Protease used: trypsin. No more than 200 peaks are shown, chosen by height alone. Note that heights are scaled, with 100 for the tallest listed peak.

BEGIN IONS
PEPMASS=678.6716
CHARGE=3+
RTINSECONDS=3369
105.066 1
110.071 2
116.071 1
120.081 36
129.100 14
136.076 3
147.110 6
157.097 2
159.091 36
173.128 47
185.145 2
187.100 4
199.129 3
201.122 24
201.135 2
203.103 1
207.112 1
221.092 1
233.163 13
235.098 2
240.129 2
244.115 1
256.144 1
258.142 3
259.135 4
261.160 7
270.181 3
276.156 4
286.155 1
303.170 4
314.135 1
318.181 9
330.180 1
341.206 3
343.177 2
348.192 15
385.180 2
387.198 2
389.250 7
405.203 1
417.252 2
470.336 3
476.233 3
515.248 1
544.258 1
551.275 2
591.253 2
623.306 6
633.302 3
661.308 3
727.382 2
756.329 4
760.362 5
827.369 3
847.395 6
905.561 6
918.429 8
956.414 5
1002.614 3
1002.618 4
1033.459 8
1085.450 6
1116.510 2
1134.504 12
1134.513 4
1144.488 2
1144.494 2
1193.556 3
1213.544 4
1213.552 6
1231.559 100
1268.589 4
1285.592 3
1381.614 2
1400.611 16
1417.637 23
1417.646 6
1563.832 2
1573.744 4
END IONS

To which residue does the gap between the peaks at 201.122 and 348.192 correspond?
Subtraction gives 147.070, which matches the residue mass of phenylalanine (F) (147.068).

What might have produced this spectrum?
SIFLGVWPTDASHFAEEK
Estimated probability: 99%

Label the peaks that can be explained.
110.071 (immonium H), 120.081 (immonium F), 147.110 (y1), 157.097 (int(GV)), 159.091 (immonium W), 173.128 (a2), 201.122 (b2), 203.103 (y3(2+)), 233.163 (int(IF-CO)), 258.142 (y2-H2O), 261.160 (int(IF)), 270.181 (int(LGV)), 276.156 (y2), 286.155 (int(VW)), 314.135 (int(PTD)), 318.181 (int(FLG)), 330.180 (b3-H2O), 343.177 (int(GVW)), 348.192 (b3), 405.203 (y3), 417.252 (int(FLGV)), 476.233 (y4), 623.306 (y5), 760.362 (y6), 847.395 (y7), 918.429 (y8), 1033.459 (y9), 1116.510 (y10-H2O), 1134.504 (y10), 1213.552 (y11-H2O), 1231.559 (y11), 1400.611 (y12-NH3), 1417.637 (y12), 1573.744 (y14)

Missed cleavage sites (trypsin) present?
No missed sites.

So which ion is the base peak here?
m/z 1231.559 is assigned as y11, that is, the last 11 residues (PTDASHFAEEK), charge 1+.